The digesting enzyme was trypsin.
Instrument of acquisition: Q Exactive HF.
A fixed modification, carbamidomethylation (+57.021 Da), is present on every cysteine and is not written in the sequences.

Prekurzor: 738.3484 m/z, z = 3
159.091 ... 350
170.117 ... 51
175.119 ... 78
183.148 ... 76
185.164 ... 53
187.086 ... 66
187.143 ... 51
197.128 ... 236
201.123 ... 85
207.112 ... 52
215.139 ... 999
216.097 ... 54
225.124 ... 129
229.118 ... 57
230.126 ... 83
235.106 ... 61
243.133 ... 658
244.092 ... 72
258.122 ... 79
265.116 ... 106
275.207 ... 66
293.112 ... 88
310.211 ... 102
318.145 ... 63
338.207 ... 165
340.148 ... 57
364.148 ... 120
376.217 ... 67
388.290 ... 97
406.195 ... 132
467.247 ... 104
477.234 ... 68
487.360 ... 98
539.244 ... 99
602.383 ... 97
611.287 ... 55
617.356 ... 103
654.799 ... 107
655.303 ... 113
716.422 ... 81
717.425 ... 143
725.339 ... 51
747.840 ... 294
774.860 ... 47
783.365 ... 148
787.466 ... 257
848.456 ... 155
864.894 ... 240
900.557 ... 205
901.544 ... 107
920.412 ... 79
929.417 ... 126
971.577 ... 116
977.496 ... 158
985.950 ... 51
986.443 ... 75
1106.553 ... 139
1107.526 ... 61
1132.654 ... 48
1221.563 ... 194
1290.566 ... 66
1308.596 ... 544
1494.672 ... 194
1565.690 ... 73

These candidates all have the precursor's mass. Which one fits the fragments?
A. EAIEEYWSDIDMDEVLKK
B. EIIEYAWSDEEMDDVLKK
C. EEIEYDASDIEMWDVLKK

B fits best. The matched b and y ions number 4 for A, 20 for B and 4 for C.

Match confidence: confident, 99%
Annotated peaks: a2 = 215.14, b2 = 243.13, y11 = 1308.60, immonium W = 159.09, y12++ = 747.84, y14++ = 864.89, y10 = 1221.56, y12 = 1494.67, b3-H2O = 338.21, y8 = 977.50, y7 = 848.46, y13++ = 783.37, y6 = 717.43, y9 = 1106.55, internal IEY = 406.20, b2-H2O = 225.12, y15++ = 929.42, internal EYA = 364.15, y11++ 13C = 655.30, y11++ = 654.80, internal EY-CO = 265.12, b4-H2O = 467.25, y4 = 487.36, y3 = 388.29, y5 = 602.38, internal EY = 293.11, internal AW-CO = 230.13, internal AW = 258.12, y15-H2O++ = 920.41, y16++ 13C = 986.44, y13 = 1565.69, internal IEYA = 477.23, y11-H2O = 1290.57, y2 = 275.21, internal YA = 235.11, y10++ = 611.29, internal YA-CO = 207.11, y16++ = 985.95, y13-NH3++ = 774.86